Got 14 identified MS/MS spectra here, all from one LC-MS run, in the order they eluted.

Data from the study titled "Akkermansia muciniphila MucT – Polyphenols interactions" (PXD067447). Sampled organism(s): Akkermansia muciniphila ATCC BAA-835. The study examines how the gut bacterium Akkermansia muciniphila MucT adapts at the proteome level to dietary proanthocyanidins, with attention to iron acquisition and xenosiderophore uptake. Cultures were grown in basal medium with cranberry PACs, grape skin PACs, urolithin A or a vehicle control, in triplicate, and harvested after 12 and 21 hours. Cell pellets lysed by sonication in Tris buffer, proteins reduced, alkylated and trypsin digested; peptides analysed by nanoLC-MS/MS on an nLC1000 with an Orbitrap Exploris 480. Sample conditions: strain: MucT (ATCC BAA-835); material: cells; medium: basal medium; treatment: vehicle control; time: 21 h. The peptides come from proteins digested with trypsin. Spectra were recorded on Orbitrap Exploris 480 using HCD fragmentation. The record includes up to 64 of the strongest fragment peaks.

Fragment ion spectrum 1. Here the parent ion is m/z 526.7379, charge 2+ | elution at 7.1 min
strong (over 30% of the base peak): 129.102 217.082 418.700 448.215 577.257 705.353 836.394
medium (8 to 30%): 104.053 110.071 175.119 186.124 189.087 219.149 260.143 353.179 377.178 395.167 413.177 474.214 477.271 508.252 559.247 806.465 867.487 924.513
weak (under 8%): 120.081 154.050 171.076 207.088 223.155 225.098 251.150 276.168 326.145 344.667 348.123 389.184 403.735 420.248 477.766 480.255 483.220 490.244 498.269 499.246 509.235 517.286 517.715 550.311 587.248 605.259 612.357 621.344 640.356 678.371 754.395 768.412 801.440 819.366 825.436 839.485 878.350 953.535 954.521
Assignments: 577.257 y_5, 705.353 y_6, 217.082 b_2, 836.394 y_7, 418.700 y_7 2+, 448.215 y_4, 189.087 a_2, 175.119 y_1, 260.143 int(MK), 353.179 y_6 2+, 104.053 immonium M, 474.214 y_8-H2O 2+, 377.178 y_3, 559.247 y_5-H2O, 605.259 b_5, 483.220 y_8 2+, 344.667 y_6-NH3 2+, 389.184 int(EMK), 878.350 b_8, 348.123 b_3, 587.248 b_5-H2O, 819.366 y_7-NH3
Proposed peptides:
  SEMKEASDR	0.99

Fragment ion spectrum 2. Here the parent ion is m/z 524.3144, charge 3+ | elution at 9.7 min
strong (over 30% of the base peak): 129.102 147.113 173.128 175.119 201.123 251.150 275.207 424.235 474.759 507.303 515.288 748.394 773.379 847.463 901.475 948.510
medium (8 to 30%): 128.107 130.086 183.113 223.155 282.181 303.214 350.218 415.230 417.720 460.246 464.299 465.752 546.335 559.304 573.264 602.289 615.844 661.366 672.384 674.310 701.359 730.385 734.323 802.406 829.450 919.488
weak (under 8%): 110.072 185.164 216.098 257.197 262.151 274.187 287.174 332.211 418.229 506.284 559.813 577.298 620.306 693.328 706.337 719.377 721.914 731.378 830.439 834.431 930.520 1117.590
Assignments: 175.119 y_1, 303.214 y_2, 672.384 y_12 2+, 615.844 y_11 2+, 559.304 y_10 2+, 721.914 y_13 2+, 1117.590 y_10
Proposed peptides:
  KVILSGGQEKIDKR	0.90

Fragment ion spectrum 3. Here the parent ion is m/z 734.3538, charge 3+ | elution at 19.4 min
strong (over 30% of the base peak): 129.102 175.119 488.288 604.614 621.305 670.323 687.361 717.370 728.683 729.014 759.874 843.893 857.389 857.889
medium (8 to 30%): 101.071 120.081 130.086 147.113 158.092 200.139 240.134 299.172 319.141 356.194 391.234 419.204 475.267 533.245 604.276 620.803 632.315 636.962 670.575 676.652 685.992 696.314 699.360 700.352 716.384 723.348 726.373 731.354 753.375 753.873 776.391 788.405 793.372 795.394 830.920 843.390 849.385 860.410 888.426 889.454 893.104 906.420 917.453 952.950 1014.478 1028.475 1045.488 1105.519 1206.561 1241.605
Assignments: 729.014 prec-NH3 3+ 13C, 488.288 y_4, 129.102 y_1-H2O, 857.389 b_13 2+, 728.683 prec-NH3 3+, 696.314 b_5, 147.113 y_1, 753.873 y_12 2+ 13C, 843.390 y_7-NH3, 120.081 immonium F, 130.086 y_1-NH3, 753.375 y_12 2+, 391.234 y_3, 860.410 y_7
Proposed peptides:
  RFNYDMERTKENEPPFK	0.90

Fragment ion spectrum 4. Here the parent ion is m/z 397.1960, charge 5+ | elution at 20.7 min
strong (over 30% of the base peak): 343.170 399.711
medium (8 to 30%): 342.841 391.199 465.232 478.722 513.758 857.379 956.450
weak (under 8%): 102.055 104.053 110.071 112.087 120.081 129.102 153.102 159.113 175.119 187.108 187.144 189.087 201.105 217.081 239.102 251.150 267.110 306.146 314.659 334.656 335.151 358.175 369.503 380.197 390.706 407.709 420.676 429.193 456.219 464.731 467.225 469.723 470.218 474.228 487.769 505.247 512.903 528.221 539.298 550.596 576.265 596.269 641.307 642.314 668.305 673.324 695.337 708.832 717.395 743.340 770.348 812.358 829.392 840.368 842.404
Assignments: 399.711 y_7 2+, 343.170 y_6 2+, 513.758 y_9 2+, 465.232 y_8 2+, 342.841 y_9 3+, 391.199 y_7-NH3 2+, 956.450 b_8, 120.081 immonium F, 104.053 immonium M, 110.071 immonium H, 842.404 b_7, 334.656 y_6-NH3 2+, 335.151 y_3, 668.305 y_6-NH3, 470.218 b_8-NH3 2+, 175.119 y_1, 189.087 int(SE-CO), 306.146 y_5-NH3 2+, 159.113 a_2, 695.337 b_6, 314.659 y_5 2+, 251.150 int(LH), 505.247 y_9-NH3 2+, 187.108 b_2, 217.081 int(SE), 467.225 int(SELH), 474.228 y_4-NH3, 528.221 int(HEFN), 102.055 immonium E, 112.087 immonium R-NH3, 708.832 y_12 2+, 267.110 int(HE), 469.723 b_8-H2O 2+
Proposed peptides:
  VSELHEFNPMLGHRGCR	0.99

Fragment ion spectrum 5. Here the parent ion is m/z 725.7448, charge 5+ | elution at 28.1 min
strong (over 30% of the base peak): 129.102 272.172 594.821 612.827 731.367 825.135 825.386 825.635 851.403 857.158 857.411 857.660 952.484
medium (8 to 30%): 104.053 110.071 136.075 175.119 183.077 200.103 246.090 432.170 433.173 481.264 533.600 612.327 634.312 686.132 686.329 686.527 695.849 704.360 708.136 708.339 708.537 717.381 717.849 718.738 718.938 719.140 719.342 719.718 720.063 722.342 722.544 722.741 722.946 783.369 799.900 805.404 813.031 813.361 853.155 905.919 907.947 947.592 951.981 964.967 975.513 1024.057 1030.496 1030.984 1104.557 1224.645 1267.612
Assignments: 594.821 y_11 2+, 851.403 y_16 2+, 731.367 y_14 2+, 200.103 b_2, 799.900 y_15 2+, 722.544 prec-NH3 5+ 13C, 722.342 prec-NH3 5+, 813.361 b_23 3+ 13C, 183.077 b_2-NH3, 964.967 y_18 2+, 695.849 y_13 2+, 722.741 prec-NH3 5+ 13C2, 1030.496 y_19 2+, 907.947 y_17 2+, 104.053 immonium M, 813.031 b_23 3+, 717.849 b_14 2+, 905.919 b_17 2+, 533.600 y_15 3+, 783.369 b_15 2+, 110.071 immonium H, 722.946 prec-NH3 5+ 13C3, 175.119 y_1
Proposed peptides:
  AQKGTIRGDFGTDSMMNICHASDSRESAAVELAR	0.90

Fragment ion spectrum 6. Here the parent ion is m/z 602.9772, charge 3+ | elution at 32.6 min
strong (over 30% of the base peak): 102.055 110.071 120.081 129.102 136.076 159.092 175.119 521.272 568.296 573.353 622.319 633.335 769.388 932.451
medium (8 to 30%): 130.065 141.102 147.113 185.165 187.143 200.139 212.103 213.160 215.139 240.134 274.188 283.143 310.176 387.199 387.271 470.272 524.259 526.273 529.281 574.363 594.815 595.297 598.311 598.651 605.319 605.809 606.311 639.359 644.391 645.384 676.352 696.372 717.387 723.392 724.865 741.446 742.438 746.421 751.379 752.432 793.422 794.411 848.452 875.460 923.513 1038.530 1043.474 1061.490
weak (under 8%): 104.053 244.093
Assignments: 136.076 immonium Y, 129.102 y_1-H2O, 521.272 y_4, 633.335 b_6, 120.081 immonium F, 622.319 y_5, 769.388 y_6, 102.055 immonium E, 932.451 y_7, 875.460 b_8, 746.421 b_7, 1038.530 b_9, 1061.490 y_8, 751.379 y_6-H2O, 283.143 b_3-NH3, 212.103 int(PN), 310.176 y_2, 147.113 y_1, 1043.474 y_8-H2O, 470.272 b_5
Proposed peptides:
  NKGLGYIEYFTPNYK	0.99

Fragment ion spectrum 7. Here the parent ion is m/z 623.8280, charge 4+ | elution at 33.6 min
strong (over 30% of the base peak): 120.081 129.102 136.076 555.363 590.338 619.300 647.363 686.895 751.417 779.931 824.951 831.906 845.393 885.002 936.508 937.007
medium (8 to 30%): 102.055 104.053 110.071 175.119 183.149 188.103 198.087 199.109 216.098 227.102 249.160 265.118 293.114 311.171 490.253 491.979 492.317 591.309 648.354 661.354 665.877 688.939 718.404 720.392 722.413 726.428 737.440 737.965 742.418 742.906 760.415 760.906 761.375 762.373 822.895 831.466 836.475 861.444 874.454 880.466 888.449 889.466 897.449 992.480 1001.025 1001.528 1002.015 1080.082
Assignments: 937.007 y_16 2+ 13C, 885.002 y_15 2+, 136.076 immonium Y, 779.931 y_13 2+, 936.508 y_16 2+, 590.338 y_15 3+, 1001.528 y_17 2+ 13C, 722.413 y_12 2+, 665.877 y_11 2+, 216.098 b_2, 1001.025 y_17 2+, 102.055 immonium E, 188.103 a_2, 836.475 y_14 2+, 311.171 b_3-H2O, 742.418 y_6-NH3, 198.087 b_2-H2O, 175.119 y_1
Proposed peptides:
  NTIYECPLDLSQDKIDRIVTR	0.90

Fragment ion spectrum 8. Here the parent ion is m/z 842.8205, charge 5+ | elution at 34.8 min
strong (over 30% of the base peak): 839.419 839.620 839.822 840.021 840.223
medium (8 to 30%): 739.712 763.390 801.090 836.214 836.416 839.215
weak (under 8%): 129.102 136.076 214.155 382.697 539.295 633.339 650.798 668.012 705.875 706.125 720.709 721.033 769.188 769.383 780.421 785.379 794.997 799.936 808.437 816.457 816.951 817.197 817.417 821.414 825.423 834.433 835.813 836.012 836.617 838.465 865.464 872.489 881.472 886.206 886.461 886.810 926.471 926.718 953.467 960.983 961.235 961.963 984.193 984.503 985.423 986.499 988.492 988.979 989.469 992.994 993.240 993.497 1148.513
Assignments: 839.620 prec-NH3 5+ 13C, 839.822 prec-NH3 5+ 13C2, 839.419 prec-NH3 5+, 840.021 prec-NH3 5+ 13C3, 763.390 y_22 3+, 801.090 y_23 3+, 739.712 y_21 3+, 839.215 prec-H2O 5+, 136.076 immonium Y, 808.437 y_14 2+, 886.461 y_25 3+, 993.497 y_18-NH3 2+ 13C, 988.979 b_16-NH3 2+, 953.467 b_15-NH3 2+, 865.464 y_15 2+, 961.963 b_15 2+, 539.295 y_14 3+, 985.423 b_8, 214.155 a_2, 992.994 y_18-NH3 2+, 668.012 y_18 3+, 720.709 y_20 3+, 1148.513 b_9, 799.936 y_14-NH3 2+, 988.492 b_16-H2O 2+, 382.697 y_6 2+
Proposed peptides:
  QIEHYNEAYLEYQKIAGSAGSQNPIAVSLRDRMNSTR	0.90

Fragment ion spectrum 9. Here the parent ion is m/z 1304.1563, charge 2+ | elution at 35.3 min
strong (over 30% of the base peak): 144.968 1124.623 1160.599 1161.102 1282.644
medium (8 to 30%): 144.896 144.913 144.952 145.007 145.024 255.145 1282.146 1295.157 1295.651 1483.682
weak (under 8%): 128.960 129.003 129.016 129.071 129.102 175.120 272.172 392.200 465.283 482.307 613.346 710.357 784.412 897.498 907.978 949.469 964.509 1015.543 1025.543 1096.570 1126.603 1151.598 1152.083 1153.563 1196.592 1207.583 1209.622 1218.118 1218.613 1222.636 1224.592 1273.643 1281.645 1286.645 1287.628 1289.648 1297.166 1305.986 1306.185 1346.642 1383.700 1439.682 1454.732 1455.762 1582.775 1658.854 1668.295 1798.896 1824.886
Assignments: 1161.102 y_21 2+ 13C, 1160.599 y_21 2+, 1124.623 y_10, 1295.651 prec-NH3 2+, 1483.682 b_14, 1295.157 prec-H2O 2+, 255.145 y_2-NH3, 1152.083 y_21-NH3 2+, 482.307 y_4, 949.469 b_8, 1218.613 y_22 2+ 13C, 272.172 y_2, 1658.854 y_16, 784.412 y_7, 465.283 y_4-NH3, 1218.118 y_22 2+, 1383.700 y_13, 1454.732 y_14, 175.120 y_1, 613.346 y_5, 1151.598 y_21-H2O 2+, 1153.563 b_10, 897.498 y_8, 964.509 y_18 2+, 1281.645 b_12, 1025.543 y_9, 907.978 y_17 2+, 1224.592 b_11, 1096.570 y_20 2+, 1582.775 b_15, 710.357 y_6-NH3, 1207.583 b_11-NH3, 1222.636 y_11-NH3
Proposed peptides:
  TADQYTIRGFAGSDVQIGNMPLPR	0.99

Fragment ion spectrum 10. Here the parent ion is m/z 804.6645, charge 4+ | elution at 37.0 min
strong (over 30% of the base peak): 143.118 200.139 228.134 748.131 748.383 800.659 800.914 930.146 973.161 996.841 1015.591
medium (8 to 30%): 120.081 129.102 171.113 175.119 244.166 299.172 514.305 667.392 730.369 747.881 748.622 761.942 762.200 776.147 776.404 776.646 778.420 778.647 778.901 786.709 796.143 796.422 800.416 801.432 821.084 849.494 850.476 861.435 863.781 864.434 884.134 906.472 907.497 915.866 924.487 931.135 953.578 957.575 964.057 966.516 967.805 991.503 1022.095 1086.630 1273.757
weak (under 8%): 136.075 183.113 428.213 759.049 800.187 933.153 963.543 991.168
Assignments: 996.841 y_26 3+, 200.139 a_2, 973.161 y_25 3+, 228.134 b_2, 748.131 y_26 4+ 13C, 930.146 y_24 3+, 748.383 y_26 4+ 13C2, 514.305 y_9 2+, 747.881 y_26 4+, 800.416 prec-NH3 4+, 776.404 y_27 4+ 13C, 863.781 y_22 3+, 821.084 y_21 3+, 299.172 b_3, 906.472 y_23 3+, 175.119 y_1, 776.147 y_27 4+, 778.420 y_14 2+, 428.213 b_4, 759.049 y_20 3+, 136.075 immonium Y
Proposed peptides:
  NLAEAQKWYERAAELGNEDALANVERVR	0.90

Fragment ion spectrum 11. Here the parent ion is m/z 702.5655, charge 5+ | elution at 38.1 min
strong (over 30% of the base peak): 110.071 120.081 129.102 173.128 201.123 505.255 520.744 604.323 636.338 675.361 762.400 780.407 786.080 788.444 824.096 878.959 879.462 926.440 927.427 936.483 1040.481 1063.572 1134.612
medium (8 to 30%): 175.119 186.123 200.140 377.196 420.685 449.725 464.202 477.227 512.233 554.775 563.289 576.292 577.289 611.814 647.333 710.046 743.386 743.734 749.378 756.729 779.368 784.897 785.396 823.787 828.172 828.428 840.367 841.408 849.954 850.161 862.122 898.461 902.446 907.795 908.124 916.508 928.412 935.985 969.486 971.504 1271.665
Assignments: 786.080 y_23 3+, 762.400 y_22 3+, 1040.481 b_10, 604.323 y_5, 505.255 y_4, 675.361 y_6, 520.744 b_10 2+, 120.081 immonium F, 879.462 y_16 2+ 13C, 110.071 immonium H, 1063.572 y_9, 1134.612 y_10, 878.959 y_16 2+, 173.128 a_2, 788.444 y_7, 926.440 b_9, 201.123 b_2, 636.338 y_11 2+, 936.483 y_17 2+ 13C, 916.508 y_8, 971.504 y_18 2+, 779.368 b_8, 512.233 b_10-NH3 2+, 377.196 y_3, 1271.665 y_11, 577.289 b_11 2+, 935.985 y_17 2+, 200.140 int(KA), 175.119 y_1, 186.123 int(GK), 743.386 y_21 3+
Proposed peptides:
  LSPDHGTAFNLAGTGKANPSSTIHAFQLAVQMAR	0.99

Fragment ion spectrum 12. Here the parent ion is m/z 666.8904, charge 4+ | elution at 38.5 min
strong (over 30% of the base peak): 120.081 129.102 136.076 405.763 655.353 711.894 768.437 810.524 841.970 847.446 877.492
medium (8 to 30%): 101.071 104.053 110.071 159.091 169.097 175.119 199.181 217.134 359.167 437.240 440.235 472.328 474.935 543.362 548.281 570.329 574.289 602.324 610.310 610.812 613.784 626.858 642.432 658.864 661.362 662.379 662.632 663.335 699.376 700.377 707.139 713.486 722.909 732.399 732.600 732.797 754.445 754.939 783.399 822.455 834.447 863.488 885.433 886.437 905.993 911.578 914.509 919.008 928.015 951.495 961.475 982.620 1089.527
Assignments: 810.524 y_8, 768.437 b_14 2+, 655.353 b_12 2+, 711.894 b_13 2+, 120.081 immonium F, 841.970 b_15 2+, 405.763 y_8 2+, 877.492 b_16 2+, 543.362 y_5, 642.432 y_6, 437.240 b_12 3+, 175.119 y_1, 911.578 y_9, 919.008 b_17-H2O 2+, 928.015 b_17 2+, 359.167 b_3, 662.632 prec-NH3 4+, 662.379 prec-H2O 4+, 982.620 y_10, 169.097 int(PA), 472.328 y_4, 474.935 b_13 3+
Proposed peptides:
  RSDKPGRVAVNEILFATPAVAAIIR	0.90

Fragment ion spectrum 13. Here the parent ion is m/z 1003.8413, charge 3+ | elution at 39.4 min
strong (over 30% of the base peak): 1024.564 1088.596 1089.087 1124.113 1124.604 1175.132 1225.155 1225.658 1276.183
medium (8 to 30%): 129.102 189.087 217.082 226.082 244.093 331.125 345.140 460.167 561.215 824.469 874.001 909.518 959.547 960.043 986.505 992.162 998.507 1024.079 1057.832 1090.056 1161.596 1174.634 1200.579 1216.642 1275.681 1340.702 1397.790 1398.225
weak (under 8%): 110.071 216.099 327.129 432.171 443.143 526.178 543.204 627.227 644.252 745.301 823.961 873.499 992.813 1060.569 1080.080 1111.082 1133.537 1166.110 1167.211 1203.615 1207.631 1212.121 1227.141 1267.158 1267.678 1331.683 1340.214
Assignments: 1124.113 y_20 2+, 1088.596 y_19 2+, 1225.155 y_22 2+, 1174.634 y_21 2+, 1275.681 y_23 2+, 960.043 y_17 2+ 13C, 217.082 b_2, 460.167 b_4, 129.102 y_1-H2O, 1024.079 y_18 2+, 331.125 b_3, 189.087 a_2, 959.547 y_17 2+, 824.469 y_14 2+ 13C, 874.001 y_15 2+ 13C, 561.215 b_5, 345.140 int(NET), 1216.642 y_22-NH3 2+, 1166.110 y_21-NH3 2+, 327.129 int(NET-H2O), 543.204 b_5-H2O, 1080.080 y_19-NH3 2+, 873.499 y_15 2+, 1267.158 y_23-NH3 2+, 823.961 y_14 2+, 644.252 b_6-H2O, 443.143 b_4-NH3, 745.301 b_7-H2O, 1331.683 y_24-NH3 2+, 1340.214 y_24 2+
Proposed peptides:
  SENETTTAEETAVTTLARFEVPSRLEK	0.90

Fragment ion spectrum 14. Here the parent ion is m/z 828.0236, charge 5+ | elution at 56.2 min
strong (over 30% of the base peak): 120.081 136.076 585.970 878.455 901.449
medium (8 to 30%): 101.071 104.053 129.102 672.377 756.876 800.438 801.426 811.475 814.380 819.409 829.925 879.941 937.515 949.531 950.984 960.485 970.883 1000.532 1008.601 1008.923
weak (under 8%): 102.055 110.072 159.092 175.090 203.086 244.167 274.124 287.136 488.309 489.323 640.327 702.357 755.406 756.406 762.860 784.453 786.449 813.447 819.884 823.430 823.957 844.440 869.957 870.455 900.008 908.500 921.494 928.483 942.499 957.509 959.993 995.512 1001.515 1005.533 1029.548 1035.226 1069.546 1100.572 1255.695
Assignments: 878.455 y_17 2+, 120.081 immonium F, 585.970 y_17 3+, 136.076 immonium Y, 901.449 b_17 2+, 129.102 y_1-H2O, 950.984 b_18 2+, 829.925 y_16 2+, 104.053 immonium M, 801.426 b_8, 101.071 immonium Q, 1000.532 b_19 2+, 756.876 b_14-H2O 2+, 959.993 y_18 2+, 244.167 y_2, 1100.572 b_21-H2O 2+, 1069.546 y_30 3+, 640.327 y_18 3+, 102.055 immonium E, 870.455 y_17-NH3 2+ 13C, 702.357 b_7, 995.512 y_19 2+, 110.072 immonium H, 1255.695 y_11, 908.500 y_8, 1035.226 y_29 3+, 869.957 y_17-NH3 2+
Proposed peptides:
  MTGAEVLVECLVREGVDVVFAYPGGASMPIHQALSHQPK	0.90